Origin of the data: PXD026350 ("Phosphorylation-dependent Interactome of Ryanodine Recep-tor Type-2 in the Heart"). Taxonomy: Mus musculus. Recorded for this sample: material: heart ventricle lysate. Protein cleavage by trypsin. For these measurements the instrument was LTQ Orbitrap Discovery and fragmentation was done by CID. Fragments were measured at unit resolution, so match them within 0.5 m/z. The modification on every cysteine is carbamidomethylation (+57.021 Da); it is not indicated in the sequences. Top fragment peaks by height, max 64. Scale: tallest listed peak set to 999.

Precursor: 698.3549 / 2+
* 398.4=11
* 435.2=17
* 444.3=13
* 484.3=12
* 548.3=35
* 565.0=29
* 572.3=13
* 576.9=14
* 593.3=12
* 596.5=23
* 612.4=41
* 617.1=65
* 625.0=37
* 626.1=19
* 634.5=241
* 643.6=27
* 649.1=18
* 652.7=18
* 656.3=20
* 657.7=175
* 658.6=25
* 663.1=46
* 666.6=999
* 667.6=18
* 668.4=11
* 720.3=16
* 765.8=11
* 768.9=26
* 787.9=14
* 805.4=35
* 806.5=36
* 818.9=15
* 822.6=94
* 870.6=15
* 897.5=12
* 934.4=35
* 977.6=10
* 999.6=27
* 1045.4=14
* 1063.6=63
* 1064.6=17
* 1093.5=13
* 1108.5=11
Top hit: M[+15.9949]GKEEEKLM[+15.9949]IR, fairly confident, 90%
PTMs: oxidation on M1 and oxidation on M9
Elemental formula: C57H102N16O20S2
Calculated mass: 1394.6898 Da
Error: +3.9 ppm
Cleavages seen: 6 of 10
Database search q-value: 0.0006
From protein: Ryanodine receptor 2 (Ryr2, E9Q401)
Position in protein: 2133-2143
Protein's organism: Mus musculus
Measured neutral mass: 1394.695 Da
Identified fragments: 548.3 -> y4; 596.5 -> y9(2+); 625.0 -> y10(2+); 805.4 -> y6; 934.4 -> y7; 1063.6 -> y8; 1064.6 -> y8 M+1